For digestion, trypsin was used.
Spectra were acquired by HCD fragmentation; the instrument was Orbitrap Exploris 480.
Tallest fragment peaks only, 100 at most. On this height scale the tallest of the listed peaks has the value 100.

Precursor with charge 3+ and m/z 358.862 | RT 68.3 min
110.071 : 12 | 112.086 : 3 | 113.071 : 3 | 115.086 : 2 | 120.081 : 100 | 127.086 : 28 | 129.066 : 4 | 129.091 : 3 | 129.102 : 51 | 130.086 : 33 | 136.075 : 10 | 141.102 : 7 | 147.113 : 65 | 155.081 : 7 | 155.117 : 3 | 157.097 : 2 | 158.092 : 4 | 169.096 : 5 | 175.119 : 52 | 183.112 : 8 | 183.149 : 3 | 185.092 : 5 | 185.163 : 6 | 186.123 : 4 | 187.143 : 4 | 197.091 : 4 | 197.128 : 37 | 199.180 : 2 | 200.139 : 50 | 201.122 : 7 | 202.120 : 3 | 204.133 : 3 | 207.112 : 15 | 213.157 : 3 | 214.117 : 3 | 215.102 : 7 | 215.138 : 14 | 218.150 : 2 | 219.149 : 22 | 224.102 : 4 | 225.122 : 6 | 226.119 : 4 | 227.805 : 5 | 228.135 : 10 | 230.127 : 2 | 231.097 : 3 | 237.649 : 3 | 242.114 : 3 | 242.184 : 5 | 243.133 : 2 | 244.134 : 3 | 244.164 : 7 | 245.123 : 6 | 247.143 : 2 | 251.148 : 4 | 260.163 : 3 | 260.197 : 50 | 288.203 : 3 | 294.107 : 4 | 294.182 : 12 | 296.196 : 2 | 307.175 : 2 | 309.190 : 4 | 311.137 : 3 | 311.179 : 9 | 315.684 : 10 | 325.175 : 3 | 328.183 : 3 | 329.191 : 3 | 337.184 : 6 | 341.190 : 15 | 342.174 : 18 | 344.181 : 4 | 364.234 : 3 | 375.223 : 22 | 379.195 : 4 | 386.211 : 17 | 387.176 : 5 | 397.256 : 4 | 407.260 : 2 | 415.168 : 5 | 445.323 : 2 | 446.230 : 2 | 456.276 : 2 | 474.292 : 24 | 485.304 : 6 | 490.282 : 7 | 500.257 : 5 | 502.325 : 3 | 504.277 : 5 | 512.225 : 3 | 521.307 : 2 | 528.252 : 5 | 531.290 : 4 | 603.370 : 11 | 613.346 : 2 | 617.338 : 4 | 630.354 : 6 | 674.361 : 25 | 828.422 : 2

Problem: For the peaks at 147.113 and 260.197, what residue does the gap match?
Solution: The gap equals 113.084 and corresponds to leucine or isoleucine (L/I), which has a residue mass of 113.084.

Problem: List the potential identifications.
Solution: FVGPGGYHLK, very strong, 99%

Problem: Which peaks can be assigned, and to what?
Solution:
- 110.071: immonium H
- 120.081: immonium F
- 129.102: y1-H2O+
- 130.086: y1-NH3+
- 136.075: immonium Y
- 147.113: y1+
- 219.149: a2+
- 242.184: y2-H2O+
- 247.143: b2+
- 260.197: y2+
- 386.211: y7++
- 397.256: y3+
- 512.225: internal-PGGYH
- 617.338: y5+
- 674.361: y6+

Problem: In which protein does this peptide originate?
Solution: Polyribonucleotide nucleotidyltransferase 1, mitochondrial (Pnpt1, Q8K1R3), residues 620 to 629.